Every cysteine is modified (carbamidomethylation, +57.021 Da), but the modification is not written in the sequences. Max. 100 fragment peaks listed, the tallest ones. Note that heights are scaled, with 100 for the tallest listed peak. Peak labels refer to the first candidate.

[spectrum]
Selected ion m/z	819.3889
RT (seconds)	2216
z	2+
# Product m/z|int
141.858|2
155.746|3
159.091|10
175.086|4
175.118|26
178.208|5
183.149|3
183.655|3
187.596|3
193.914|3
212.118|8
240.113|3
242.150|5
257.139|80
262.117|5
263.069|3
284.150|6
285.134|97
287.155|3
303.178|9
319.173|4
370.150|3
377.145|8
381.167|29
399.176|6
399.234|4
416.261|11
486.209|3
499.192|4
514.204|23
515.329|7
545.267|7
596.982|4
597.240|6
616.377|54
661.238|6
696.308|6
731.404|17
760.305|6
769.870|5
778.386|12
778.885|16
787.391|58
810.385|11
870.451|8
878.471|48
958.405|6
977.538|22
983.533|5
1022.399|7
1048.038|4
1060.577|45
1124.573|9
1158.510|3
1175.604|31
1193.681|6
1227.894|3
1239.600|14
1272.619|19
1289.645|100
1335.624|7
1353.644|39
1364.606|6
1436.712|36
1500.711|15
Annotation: 175.118 is y1; 303.178 is y2; 416.261 is y3; 515.329 is y4; 616.377 is y5; 731.404 is y6; 878.471 is y7; 977.538 is y8; 1124.573 is y9; 1239.600 is y10; 1353.644 is y11; 1500.711 is y12; 285.134 is b2; 399.176 is b3; 514.204 is b4; 661.238 is b5; 760.305 is b6; 1022.399 is b8; 399.234 is y3-NH3; 1060.577 is y9-CH4SO; 1175.604 is y10-CH4SO; 1289.645 is y11-CH4SO; 1436.712 is y12-CH4SO; 381.167 is b3-H2O; 597.240 is b5-CH4SO; 696.308 is b6-CH4SO; 958.405 is b8-CH4SO; 257.139 is a2; 486.209 is a4; 787.391 is parent-CH4SO++; 810.385 is parent-H2O++; 242.150 is int. IQ; 262.117 is int. FN; 263.069 is int. DM(+15.99); 377.145 is int. FND
Best candidate: HFNDM(+15.99)VFDTVIQR (confident)
Chemical formula: C72H108N20O22S
Calculated monoisotopic mass: 1636.7668 Da
Error: -2.2 ppm
Explained intensity: 83%
From protein: Cobyrinic acid a,c-diamide synthase (Fjoh_0202, A5FNH7)
Protein positions: 203-215
Taxon: Flavobacterium johnsoniae

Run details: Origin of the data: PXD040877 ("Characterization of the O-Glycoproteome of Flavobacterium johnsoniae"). Sample species: Flavobacterium johnsoniae UW101. Sample details: strain: UW101; extract: SDS-PAGE gel bands, trypsin digest. Peptides were generated by digestion with trypsin. Data acquired on Orbitrap Fusion Lumos.